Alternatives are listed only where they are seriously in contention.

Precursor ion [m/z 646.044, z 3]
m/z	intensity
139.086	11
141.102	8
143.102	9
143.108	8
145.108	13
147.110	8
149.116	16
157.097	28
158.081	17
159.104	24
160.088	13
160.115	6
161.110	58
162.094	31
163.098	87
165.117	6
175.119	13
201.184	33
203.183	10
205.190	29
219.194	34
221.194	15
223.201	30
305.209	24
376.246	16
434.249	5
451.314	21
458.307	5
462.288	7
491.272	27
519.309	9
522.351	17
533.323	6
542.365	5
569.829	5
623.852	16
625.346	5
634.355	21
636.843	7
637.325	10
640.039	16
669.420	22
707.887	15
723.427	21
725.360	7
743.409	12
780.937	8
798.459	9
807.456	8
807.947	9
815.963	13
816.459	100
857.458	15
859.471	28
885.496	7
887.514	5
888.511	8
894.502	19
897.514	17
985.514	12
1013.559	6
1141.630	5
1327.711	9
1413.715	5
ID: [iTRAQ8plex]-ADK[iTRAQ8plex]NTEFAK[iTRAQ8plex], 99%
Modified residues: an iTRAQ 8-plex tag on the N-terminus, an iTRAQ 8-plex tag on K3 and an iTRAQ 8-plex tag on K9
Theoretical neutral mass: 1935.1194 Da
Share of listed intensity explained: 23%
Backbone bonds with an ion: 8 of 8
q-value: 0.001
Source protein: ADP/ATP translocase (PTTT1_LOCUS19544, A0A8J9X2W8)
Species: Phaeodactylum tricornutum
Fragment annotation: 305.209 -> whole tag; 376.246 -> b1+; 451.314 -> y1+; 462.288 -> b3++; 491.272 -> b2+; 519.309 -> b4++; 522.351 -> y2+; 569.829 -> b5++; 625.346 -> b6-H2O++; 634.355 -> b6++; 640.039 -> precursor-H2O+++; 669.420 -> y3+; 707.887 -> b7++; 723.427 -> y7++; 743.409 -> b8++; 780.937 -> y8++; 798.459 -> y4+

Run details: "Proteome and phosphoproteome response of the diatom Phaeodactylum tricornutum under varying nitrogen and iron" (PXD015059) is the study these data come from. Organism of origin: Phaeodactylum tricornutum. Sample details: material: cells. enzyme=trypsin. Spectrometer: LTQ Orbitrap Velos.